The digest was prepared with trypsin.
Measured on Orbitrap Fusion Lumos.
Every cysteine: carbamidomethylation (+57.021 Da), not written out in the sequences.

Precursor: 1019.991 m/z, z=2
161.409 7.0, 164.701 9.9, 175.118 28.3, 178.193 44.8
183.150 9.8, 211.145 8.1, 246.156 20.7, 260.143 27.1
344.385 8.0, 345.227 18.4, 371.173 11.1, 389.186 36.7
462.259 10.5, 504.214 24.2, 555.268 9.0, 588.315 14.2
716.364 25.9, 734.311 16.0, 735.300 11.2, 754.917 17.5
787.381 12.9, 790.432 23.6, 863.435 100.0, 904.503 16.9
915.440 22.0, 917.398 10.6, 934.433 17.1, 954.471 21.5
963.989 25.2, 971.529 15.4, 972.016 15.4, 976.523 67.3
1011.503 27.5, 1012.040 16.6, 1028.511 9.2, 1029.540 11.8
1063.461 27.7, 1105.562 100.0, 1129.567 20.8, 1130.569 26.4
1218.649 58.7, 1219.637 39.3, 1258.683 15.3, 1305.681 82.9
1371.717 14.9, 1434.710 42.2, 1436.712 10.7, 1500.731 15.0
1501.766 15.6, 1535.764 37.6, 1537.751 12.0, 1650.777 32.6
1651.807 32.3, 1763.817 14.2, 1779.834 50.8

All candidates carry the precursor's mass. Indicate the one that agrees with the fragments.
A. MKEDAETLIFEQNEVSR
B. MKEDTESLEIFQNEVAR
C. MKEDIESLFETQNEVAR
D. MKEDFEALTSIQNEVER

B

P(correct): 0.99
Annotation: 175.118 [y1]; 246.156 [y2]; 345.227 [y3]; 588.315 [y5]; 716.364 [y6]; 863.435 [y7]; 976.523 [y8]; 1105.562 [y9]; 1218.649 [y10]; 1305.681 [y11]; 1434.710 [y12]; 1535.764 [y13]; 1650.777 [y14]; 1779.834 [y15]; 954.471 [y16^2+]; 260.143 [b2]; 389.186 [b3]; 504.214 [b4]; 734.311 [b6]; 934.433 [b8]; 1063.461 [b9]; 371.173 [b3-18]; 917.398 [b8-17]